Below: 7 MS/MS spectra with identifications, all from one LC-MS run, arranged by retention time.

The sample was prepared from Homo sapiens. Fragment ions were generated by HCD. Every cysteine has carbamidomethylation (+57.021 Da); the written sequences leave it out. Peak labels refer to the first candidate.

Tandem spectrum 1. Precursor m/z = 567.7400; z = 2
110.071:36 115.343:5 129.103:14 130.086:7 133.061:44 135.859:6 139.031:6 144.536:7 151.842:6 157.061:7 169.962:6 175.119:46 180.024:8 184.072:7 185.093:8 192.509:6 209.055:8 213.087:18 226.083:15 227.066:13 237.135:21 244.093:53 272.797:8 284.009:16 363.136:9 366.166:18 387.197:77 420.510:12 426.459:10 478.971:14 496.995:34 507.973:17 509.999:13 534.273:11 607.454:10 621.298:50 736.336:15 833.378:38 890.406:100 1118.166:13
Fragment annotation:
175.119 → y1+
185.093 → internal PD-CO
213.087 → internal PD
226.083 → b2-H2O+
227.066 → b2-NH3+
244.093 → b2+
387.197 → y3+
534.273 → y4+
621.298 → y5+
736.336 → y6+
833.378 → y7+
890.406 → y8+
ID: DQGPDSFPDR with an M+1 precursor
Match confidence: highly likely

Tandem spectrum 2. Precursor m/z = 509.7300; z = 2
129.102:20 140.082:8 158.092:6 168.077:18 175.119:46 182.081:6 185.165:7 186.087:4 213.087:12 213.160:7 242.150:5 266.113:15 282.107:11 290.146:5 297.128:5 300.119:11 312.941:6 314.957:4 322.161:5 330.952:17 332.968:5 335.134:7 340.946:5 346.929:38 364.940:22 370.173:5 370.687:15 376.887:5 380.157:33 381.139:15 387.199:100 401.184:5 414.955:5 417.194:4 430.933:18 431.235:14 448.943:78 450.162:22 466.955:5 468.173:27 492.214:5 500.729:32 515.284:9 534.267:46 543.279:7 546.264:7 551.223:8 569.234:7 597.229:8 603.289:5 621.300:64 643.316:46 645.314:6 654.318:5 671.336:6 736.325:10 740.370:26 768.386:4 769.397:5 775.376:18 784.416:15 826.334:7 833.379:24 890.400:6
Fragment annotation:
158.092 → a2+
168.077 → b2-H2O+
175.119 → y1+
186.087 → b2+
213.087 → internal PD
266.113 → b3-NH3+
282.107 → internal PDS-H2O
290.146 → y2+
300.119 → internal PDS
370.173 → y3-NH3+
380.157 → b4-H2O+
381.139 → b4-NH3+
387.199 → y3+
417.194 → y7++
468.173 → b5-NH3+
500.729 → precursor-H2O++
534.267 → y4+
603.289 → y5-H2O+
621.300 → y5+
736.325 → y6+
826.334 → b8-H2O+
833.379 → y7+
890.400 → y8+
ID: QGPDSFPDR
Match confidence: highly likely

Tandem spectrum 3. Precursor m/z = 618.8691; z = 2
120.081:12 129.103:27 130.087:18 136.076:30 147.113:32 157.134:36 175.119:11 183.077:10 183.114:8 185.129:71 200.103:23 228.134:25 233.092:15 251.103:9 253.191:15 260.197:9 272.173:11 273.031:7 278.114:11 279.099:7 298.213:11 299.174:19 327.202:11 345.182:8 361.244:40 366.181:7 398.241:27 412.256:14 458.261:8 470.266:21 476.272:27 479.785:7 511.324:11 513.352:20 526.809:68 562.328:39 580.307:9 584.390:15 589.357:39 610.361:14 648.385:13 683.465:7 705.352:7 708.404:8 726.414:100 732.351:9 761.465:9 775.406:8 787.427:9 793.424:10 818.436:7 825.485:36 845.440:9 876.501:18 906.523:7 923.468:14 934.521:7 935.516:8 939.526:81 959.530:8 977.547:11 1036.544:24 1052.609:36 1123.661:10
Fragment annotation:
129.103 → y1-H2O+
130.087 → y1-NH3+
147.113 → y1+
157.134 → a2+
185.129 → b2+
228.134 → internal IN
260.197 → y2+
298.213 → b3+
299.174 → internal AIN
327.202 → internal INV
361.244 → y3+
398.241 → internal AINV
412.256 → b4+
458.261 → y4-H2O+
470.266 → y8++
476.272 → y4+
511.324 → b5+
526.809 → y9++
562.328 → y10++
589.357 → y5+
610.361 → precursor-NH3++
648.385 → b6+
708.404 → y6-H2O+
726.414 → y6+
761.465 → b7+
825.485 → y7+
876.501 → b8+
939.526 → y8+
959.530 → b9-H2O+
977.547 → b9+
1052.609 → y9+
ID: IAINVHLDTLK
Match confidence: almost certain

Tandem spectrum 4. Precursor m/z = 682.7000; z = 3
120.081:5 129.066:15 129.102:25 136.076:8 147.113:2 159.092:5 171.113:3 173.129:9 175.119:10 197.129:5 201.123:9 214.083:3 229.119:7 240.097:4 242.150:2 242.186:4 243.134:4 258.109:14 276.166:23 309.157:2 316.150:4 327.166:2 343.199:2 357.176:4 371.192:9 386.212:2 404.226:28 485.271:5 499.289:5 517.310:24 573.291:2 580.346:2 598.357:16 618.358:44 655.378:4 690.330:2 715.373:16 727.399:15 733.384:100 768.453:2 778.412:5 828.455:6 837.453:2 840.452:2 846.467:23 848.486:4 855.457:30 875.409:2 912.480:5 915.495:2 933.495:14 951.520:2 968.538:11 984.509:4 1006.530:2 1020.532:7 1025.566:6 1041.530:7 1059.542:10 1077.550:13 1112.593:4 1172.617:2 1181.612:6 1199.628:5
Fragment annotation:
171.113 → internal LG
173.129 → internal SL-CO
175.119 → y1+
201.123 → internal SL
229.119 → internal VE
240.097 → internal EQ-H2O
242.150 → internal QL
243.134 → b2+
258.109 → internal EQ
276.166 → y2+
316.150 → internal SLD
343.199 → internal TLQ
357.176 → internal VEQ
371.192 → internal EQL
386.212 → y3-H2O+
404.226 → y3+
485.271 → b8++
517.310 → y4+
618.358 → y5+
715.373 → y6-H2O+
733.384 → y6+
828.455 → y7-H2O+
846.467 → y7+
915.495 → y8-H2O+
933.495 → y8+
951.520 → b8-H2O+
1020.532 → y9+
1059.542 → y10-H2O+
1077.550 → y10+
1172.617 → y11-H2O+
ID: LEEKVEQLGSSLDTLQTR
Match confidence: highly likely

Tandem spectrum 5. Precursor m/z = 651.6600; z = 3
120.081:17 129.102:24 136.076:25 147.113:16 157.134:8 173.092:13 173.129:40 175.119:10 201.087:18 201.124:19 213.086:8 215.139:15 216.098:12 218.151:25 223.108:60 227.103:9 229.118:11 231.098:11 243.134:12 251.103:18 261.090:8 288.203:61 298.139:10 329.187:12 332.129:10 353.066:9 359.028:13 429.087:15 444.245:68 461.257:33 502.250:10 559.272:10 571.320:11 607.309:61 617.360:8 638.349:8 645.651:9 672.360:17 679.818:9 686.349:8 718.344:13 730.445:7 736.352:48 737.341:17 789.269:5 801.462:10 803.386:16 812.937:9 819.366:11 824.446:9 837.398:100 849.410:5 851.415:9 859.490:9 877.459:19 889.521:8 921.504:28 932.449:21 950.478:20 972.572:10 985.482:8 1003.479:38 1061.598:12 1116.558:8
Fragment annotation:
129.102 → y1-H2O+
136.076 → imm Y
147.113 → y1+
173.092 → internal EA-CO
173.129 → a2+
201.087 → internal EA
201.124 → b2+
213.086 → internal TE-H2O
215.139 → internal LT
218.151 → y2+
227.103 → internal PE
229.118 → internal DL
231.098 → internal TE
261.090 → internal ME
298.139 → internal PEA
329.187 → y3-H2O+
332.129 → internal MEA
444.245 → b4+
559.272 → b5+
607.309 → y5+
645.651 → precursor-H2O+++
672.360 → b6+
718.344 → y6-H2O+
736.352 → y6+
837.398 → y7+
932.449 → b8+
950.478 → y8+
1003.479 → b9+
1116.558 → b10+
ID: LSKDDLMEALTEYPEAK
Match confidence: highly likely

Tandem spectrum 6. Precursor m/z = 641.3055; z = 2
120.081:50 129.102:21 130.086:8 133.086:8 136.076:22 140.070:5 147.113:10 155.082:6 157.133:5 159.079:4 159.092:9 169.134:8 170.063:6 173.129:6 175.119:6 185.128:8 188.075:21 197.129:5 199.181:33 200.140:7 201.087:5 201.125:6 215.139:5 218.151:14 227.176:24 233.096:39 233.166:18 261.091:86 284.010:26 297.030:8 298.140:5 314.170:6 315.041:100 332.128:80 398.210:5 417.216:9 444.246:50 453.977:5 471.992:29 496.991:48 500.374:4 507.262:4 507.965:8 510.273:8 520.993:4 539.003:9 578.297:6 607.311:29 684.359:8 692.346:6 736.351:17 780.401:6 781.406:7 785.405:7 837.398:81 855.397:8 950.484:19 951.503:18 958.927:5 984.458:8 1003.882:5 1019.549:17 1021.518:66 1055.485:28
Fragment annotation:
129.102 → y1-H2O+
130.086 → y1-NH3+
136.076 → imm Y
147.113 → y1+
157.133 → internal AL-CO
185.128 → internal AL
197.129 → internal LT-H2O
200.140 → y2-H2O+
201.087 → internal EA
201.125 → y2-NH3+
215.139 → internal LT
218.151 → y2+
233.096 → a2+
261.091 → b2+
298.140 → internal PEA
314.170 → internal EAL
332.128 → b3+
444.246 → y4+
607.311 → y5+
736.351 → y6+
837.398 → y7+
950.484 → y8+
1021.518 → y9+
ID: MEALTEYPEAK
Match confidence: almost certain

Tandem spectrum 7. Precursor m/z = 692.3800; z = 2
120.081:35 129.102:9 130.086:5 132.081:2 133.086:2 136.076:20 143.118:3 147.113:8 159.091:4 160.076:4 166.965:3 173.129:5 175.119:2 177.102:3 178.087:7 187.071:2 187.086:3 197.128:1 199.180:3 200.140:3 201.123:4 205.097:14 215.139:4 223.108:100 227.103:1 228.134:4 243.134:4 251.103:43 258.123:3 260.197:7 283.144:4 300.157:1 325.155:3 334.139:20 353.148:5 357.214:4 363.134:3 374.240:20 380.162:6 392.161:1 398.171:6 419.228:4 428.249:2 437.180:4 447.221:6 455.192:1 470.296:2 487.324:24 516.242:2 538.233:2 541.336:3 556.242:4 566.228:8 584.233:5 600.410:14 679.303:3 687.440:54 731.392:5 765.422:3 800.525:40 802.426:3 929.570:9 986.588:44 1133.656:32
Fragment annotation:
120.081 → imm F
129.102 → y1-H2O+
130.086 → y1-NH3+
136.076 → imm Y
147.113 → y1+
173.129 → internal IS-CO
177.102 → internal FG-CO
187.071 → internal GE
200.140 → internal LN-CO
201.123 → internal IS
205.097 → internal FG
215.139 → internal EI-CO
223.108 → a2+
228.134 → internal LN
243.134 → internal EI
251.103 → b2+
260.197 → y2+
300.157 → internal GEI
334.139 → internal FGE
357.214 → y3-NH3+
374.240 → y3+
380.162 → b3-H2O+
398.171 → b3+
428.249 → internal SILN
437.180 → b4-H2O+
447.221 → internal FGEI
455.192 → b4+
470.296 → y4-NH3+
487.324 → y4+
556.242 → a5+
566.228 → b5-H2O+
584.233 → b5+
600.410 → y5+
679.303 → b6-H2O+
687.440 → y6+
800.525 → y7+
929.570 → y8+
986.588 → y9+
1133.656 → y10+
ID: SYFGEISILNIK
Match confidence: almost certain